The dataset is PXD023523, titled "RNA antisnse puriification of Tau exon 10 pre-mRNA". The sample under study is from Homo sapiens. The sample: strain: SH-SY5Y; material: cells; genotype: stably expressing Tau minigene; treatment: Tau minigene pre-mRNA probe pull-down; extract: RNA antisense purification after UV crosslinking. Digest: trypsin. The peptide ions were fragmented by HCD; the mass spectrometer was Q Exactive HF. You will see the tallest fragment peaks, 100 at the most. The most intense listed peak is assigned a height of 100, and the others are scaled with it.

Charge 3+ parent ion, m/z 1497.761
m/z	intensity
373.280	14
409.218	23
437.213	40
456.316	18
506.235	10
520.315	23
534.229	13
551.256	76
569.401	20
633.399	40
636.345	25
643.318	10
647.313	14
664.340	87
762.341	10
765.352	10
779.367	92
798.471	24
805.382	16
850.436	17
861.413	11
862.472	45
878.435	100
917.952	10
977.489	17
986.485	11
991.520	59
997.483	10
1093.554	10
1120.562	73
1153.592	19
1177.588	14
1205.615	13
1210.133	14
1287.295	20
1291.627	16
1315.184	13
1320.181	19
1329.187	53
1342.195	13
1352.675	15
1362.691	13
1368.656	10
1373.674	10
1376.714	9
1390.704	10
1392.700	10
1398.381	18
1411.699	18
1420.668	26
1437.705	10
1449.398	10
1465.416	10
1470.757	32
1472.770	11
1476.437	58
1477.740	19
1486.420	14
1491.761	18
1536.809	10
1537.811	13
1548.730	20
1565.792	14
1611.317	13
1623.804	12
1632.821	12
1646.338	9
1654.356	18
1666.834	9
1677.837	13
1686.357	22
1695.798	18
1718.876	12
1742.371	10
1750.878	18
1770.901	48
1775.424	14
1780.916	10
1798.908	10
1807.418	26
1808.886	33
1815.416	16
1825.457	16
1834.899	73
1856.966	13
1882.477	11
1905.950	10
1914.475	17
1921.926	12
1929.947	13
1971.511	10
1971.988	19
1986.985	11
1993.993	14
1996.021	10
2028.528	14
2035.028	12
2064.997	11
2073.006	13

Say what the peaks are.
m/z 373.28: y3
m/z 409.22: a4
m/z 437.21: b4
m/z 456.32: y4-CH4SO
m/z 520.32: y4
m/z 534.23: b5-NH3
m/z 551.26: b5
m/z 569.40: y5-CH4SO
m/z 633.40: y5
m/z 636.35: a6
m/z 647.31: b6-NH3
m/z 664.34: b6
m/z 762.34: b7-NH3
m/z 779.37: b7
m/z 798.47: y7-CH4SO
m/z 850.44: a8
m/z 861.41: b8-NH3
m/z 862.47: y7
m/z 878.44: b8
m/z 917.95: y16^2
m/z 977.49: y8
m/z 986.49: y17^2
m/z 991.52: b9
m/z 997.48: b18^2
m/z 1093.55: y19^2
m/z 1120.56: b10
m/z 1153.59: b21^2
m/z 1177.59: b11
m/z 1205.62: y21-NH3^2
m/z 1210.13: b22^2
m/z 1291.63: b12
m/z 1320.18: b24-H2O^2
m/z 1329.19: b24^2
m/z 1342.20: y24^2
m/z 1362.69: y12
m/z 1420.67: b13
m/z 1491.76: prec-H2O^3
m/z 1548.73: b14
m/z 1623.80: y14
m/z 1654.36: y30-CH4SO^2
m/z 1677.84: y30-NH3^2
m/z 1686.36: y30^2
m/z 1695.80: b15
m/z 1718.88: y31-CH4SO^2
m/z 1742.37: y31-NH3^2
m/z 1750.88: y31^2
m/z 1770.90: y16-CH4SO
m/z 1775.42: y32-CH4SO^2
m/z 1798.91: y32-NH3^2
m/z 1807.42: y32^2
m/z 1808.89: b16
m/z 1815.42: b33^2
m/z 1834.90: y16
m/z 1856.97: y33^2
m/z 1882.48: y34-CH4SO^2
m/z 1905.95: y34-NH3^2
m/z 1914.48: y34^2
m/z 1929.95: b35^2
m/z 2065.00: b19
m/z 2073.01: y18

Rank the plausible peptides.
1. LGEHNIDVLEGNEQFINAAKIITHPNFNGNTLDNDIM(ox)LIK: 0.99

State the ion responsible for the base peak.
m/z 878.435, ion b8, the first 8 residues (LGEHNIDV), charge 1+.

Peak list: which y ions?
y3, y4, y5, y7, y8, y12, y14, y16, y17, y18, y19, y24, y30, y31, y32, y33 and y34.

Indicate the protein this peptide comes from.
Trypsin (P00761, Sus scrofa), residues 58 to 97.